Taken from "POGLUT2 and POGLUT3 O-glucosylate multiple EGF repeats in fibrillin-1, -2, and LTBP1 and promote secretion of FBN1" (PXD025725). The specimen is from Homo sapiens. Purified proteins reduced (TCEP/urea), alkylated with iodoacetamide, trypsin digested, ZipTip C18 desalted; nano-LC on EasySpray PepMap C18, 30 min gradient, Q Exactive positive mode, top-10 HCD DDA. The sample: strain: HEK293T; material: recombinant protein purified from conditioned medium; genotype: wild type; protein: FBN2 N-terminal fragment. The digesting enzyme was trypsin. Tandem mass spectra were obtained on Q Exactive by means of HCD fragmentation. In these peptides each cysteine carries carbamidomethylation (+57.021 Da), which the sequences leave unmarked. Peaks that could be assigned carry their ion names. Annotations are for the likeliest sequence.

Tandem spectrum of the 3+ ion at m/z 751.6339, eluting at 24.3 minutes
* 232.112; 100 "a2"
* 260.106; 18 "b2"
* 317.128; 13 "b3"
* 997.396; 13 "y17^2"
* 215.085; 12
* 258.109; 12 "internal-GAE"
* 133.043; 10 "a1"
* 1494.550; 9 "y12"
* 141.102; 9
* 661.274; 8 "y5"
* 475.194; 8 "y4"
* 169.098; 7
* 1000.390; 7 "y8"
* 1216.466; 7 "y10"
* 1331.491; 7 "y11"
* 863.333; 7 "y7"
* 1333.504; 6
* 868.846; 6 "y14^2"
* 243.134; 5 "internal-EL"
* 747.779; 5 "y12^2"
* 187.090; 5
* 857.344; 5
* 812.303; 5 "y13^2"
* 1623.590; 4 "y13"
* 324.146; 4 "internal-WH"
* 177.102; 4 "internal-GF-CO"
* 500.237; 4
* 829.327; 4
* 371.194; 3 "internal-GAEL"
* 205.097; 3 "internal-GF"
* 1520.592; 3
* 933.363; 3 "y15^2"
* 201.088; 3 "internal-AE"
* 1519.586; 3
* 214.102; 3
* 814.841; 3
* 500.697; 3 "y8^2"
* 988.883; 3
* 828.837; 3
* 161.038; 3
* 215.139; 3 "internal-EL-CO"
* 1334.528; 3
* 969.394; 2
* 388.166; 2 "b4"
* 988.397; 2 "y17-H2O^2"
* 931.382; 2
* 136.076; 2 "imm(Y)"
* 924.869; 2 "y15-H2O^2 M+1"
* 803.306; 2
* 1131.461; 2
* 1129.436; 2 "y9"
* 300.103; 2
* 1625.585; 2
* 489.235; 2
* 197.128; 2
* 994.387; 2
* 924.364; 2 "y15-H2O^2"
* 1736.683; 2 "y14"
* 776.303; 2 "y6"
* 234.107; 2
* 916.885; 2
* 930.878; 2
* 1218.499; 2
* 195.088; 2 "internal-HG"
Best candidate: CVGAELEYDSEHSDWHGFD - 99%
Mods: only the fixed ones | Formula: C97H129N25O36S | Calculated monoisotopic mass: 2251.8753 Da | Backbone bonds with an ion: 14 of 18 | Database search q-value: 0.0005 | Protein's organism: Homo sapiens | Precursor neutral mass: 2251.880 Da | Order not fixed by the main ion series: C1-V2, H16-D19